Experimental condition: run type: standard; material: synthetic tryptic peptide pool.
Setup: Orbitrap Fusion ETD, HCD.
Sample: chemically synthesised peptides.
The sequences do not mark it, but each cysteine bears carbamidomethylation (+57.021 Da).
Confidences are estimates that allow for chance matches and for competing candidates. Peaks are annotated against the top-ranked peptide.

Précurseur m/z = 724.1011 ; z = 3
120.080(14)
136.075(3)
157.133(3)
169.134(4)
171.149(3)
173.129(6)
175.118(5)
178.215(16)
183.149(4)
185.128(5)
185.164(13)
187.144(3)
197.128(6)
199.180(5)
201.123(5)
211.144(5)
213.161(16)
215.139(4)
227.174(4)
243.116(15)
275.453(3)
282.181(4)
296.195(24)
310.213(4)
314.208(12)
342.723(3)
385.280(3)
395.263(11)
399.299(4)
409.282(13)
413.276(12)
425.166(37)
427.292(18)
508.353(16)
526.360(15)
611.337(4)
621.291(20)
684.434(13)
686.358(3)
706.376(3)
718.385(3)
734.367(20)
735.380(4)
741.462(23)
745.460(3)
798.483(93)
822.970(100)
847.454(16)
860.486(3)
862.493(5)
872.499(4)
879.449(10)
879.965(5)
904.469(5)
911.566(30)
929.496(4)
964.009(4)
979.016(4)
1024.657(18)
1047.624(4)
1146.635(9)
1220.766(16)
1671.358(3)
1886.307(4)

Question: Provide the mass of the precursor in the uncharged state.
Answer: The expression (m/z − 1.00728) × 3 evaluates to 2169.281 Da.

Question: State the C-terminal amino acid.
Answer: Arginine, symbol R.

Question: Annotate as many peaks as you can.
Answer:
* 175.12 = y1 +R
* 684.43 = y6
* 342.72 = y6^2
* 741.46 = y7 +G
* 798.48 = y8 +G
* 911.57 = y9 +L
* 1024.66 = y10 +I
* 1220.77 = y12 +PV
* 822.97 = y16^2
* 872.50 = y17^2 +V
* 215.14 = b2 +LT
* 314.21 = b3 +V
* 427.29 = b4 +L
* 526.36 = b5 +V
* 1146.64 = b11
* 197.13 = b2-18
* 296.20 = b3-18
* 409.28 = b4-18
* 508.35 = b5-18
* 187.14 = a2
* 399.30 = a4
* 173.13 = int. TV-28
* 185.16 = int. VL-28
* 199.18 = int. IL-28
* 201.12 = int. TV
* 213.16 = int. VL
* 227.17 = int. IL
* 310.21 = int. LVP
* 413.28 = int. TVLV
* 425.17 = int. PPDD
* 621.29 = int. PPDDPV

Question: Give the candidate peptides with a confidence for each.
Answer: LTVLVPPDDPVILGGPVISLR
Reliability: 0.99